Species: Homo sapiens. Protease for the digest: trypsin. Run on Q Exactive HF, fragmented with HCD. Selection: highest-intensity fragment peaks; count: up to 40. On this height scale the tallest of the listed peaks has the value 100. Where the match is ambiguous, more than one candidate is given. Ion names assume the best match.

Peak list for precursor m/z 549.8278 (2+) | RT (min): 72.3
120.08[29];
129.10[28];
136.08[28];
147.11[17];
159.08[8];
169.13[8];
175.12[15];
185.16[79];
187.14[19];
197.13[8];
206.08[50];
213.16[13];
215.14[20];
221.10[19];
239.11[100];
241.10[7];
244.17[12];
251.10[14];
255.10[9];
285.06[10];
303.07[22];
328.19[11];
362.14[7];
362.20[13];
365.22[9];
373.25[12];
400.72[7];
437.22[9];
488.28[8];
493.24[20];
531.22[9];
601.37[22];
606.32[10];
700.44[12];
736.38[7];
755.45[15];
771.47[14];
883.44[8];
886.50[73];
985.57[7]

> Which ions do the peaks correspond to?
y1+ 175.12; a2+ 185.16; b2+ 213.16; b3+ 328.19; y3+ 373.25; y4+ 488.28; y5+ 601.37; y6+ 700.44; y7+ 771.47; y8+ 886.50; y9+ 985.57

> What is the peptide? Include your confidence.
LVDAVLDVVR - 0.99